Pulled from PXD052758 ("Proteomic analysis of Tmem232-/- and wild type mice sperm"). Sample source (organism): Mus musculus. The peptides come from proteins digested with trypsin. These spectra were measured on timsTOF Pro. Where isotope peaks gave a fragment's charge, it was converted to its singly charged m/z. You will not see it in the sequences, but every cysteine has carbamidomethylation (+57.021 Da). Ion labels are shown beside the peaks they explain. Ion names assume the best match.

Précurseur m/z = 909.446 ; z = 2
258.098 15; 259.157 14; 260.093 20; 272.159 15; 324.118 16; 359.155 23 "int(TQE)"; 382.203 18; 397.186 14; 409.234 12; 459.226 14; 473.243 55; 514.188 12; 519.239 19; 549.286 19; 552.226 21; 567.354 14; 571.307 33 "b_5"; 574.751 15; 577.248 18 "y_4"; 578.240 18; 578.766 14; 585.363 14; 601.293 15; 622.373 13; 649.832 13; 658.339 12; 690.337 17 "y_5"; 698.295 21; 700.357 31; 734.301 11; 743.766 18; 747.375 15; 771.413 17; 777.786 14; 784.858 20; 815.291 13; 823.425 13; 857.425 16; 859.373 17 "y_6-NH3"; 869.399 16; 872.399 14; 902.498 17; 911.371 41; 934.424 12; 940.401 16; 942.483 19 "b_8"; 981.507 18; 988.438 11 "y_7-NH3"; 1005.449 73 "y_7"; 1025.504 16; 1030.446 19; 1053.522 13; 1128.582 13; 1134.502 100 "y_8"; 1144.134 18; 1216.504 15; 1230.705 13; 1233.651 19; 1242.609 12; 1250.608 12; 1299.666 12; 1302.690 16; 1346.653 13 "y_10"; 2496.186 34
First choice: LTQEVLEEWLNCQR [very high]
Monoisotopic mass: 1816.8778 Da | Matched intensity: 26% | Bonds covered: 7 of 13 | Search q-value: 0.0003 | Protein: Dynein axonemal heavy chain 1 (Dnah1, E9Q8T7) | Protein positions: 1214-1227 | Protein's organism: Mus musculus | Precursor neutral mass: 1816.877 Da